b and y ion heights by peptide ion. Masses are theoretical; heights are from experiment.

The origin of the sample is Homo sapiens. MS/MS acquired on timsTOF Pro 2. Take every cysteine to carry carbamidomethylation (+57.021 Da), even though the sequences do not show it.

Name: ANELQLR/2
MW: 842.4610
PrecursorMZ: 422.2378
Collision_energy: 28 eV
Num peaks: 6
288.203 357 y2
416.262 396 y3
529.346 533 y4
658.388 999 y5
669.357 247 b6
772.431 431 y6

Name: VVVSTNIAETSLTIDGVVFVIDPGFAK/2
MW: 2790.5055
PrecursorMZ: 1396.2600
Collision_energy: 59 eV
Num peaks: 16
298.213 572 b3
519.293 664 y5
600.335 532 b6
634.320 999 y6
713.419 309 b7
747.404 618 y7
784.456 348 b8
846.472 375 y8
913.499 361 b9
993.540 302 y9
1014.547 243 b10
1092.609 355 y10
1101.579 315 b11
1248.699 276 y12
1577.857 164 y15
1699.911 204 b17

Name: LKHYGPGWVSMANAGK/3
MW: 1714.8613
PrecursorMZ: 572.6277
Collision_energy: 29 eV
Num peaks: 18
389.200 271 y8++
389.214 168 y4
460.251 223 y5
470.245 405 b8++
519.780 422 b9++
559.277 330 y11++
563.296 281 b10++
591.292 316 y6
599.330 213 b5
664.334 278 b12++
678.324 999 y7
753.404 412 b7
777.392 113 y8
785.385 350 b15++
939.484 216 b8
963.472 165 y9
1020.493 254 y10
1038.552 244 b9

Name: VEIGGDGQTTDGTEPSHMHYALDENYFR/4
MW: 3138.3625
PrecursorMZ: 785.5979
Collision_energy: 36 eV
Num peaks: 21
229.118 825 b2
571.272 340 b6
595.777 898 y9++
664.307 680 y10++
728.336 434 y5
756.352 999 b8
841.873 709 y13++
843.363 80 y6
857.400 833 b9
890.399 709 y14++
954.920 601 y15++
956.447 333 y7
958.448 239 b10
1005.444 558 y16++
1027.484 449 y8
1033.955 550 y17++
1091.468 492 y18++
1092.469 608 b21++
1141.992 760 y19++
1190.548 470 y9
1192.516 442 y20++

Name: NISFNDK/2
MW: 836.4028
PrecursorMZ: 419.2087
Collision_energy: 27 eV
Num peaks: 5
376.183 999 y3
523.251 572 y4
576.278 815 b5
610.283 786 y5
723.367 475 y6

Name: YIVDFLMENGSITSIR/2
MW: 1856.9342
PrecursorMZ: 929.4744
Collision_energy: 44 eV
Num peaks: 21
375.235 365 y3
376.223 398 b3
476.283 410 y4
491.250 477 b4
589.367 634 y5
638.318 639 b5
676.399 249 y6
733.420 999 y7
751.403 373 b6
847.463 245 y8
882.443 419 b7
976.506 833 y9
1011.486 112 b8
1107.546 257 y10
1125.529 37 b9
1220.630 357 y11
1367.699 104 y12
1482.726 153 y13
1483.714 191 b13
1570.746 37 b14
1581.794 323 y14

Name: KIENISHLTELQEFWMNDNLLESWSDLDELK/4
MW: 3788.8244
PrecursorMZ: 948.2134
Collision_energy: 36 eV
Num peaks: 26
260.197 681 y2
371.229 82 b3
504.266 336 y4
518.793 990 b9++
583.314 772 b10++
611.285 699 y10++
617.350 663 y5
639.856 463 b11++
703.886 908 b12++
732.377 409 y6
768.407 863 b13++
819.409 690 y7
841.941 844 b14++
934.981 418 b15++
1000.501 527 b16++
1005.489 345 y8
1092.521 390 y9
1115.036 736 b18++
1172.057 599 b19++
1221.563 554 y10
1228.599 663 b20++
1285.141 627 b21++
1334.647 527 y11
1349.663 808 b22++
1393.179 999 b23++
1643.790 736 b27++

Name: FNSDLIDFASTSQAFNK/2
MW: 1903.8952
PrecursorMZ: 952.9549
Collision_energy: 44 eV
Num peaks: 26
261.156 475 y2
262.119 246 b2
349.151 378 b3
408.224 155 y3
464.178 239 b4
479.261 262 y4
577.262 450 b5
607.320 265 y5
690.346 999 b6
694.352 356 y6
795.400 356 y7
805.373 246 b7
882.432 469 y8
952.441 194 b8
953.469 320 y9
1023.478 32 b9
1100.537 291 y10
1110.510 36 b10
1215.564 731 y11
1298.590 61 b12
1328.648 168 y12
1426.649 184 b13
1441.732 74 y13
1497.686 284 b14
1556.759 246 y14
1643.791 252 y15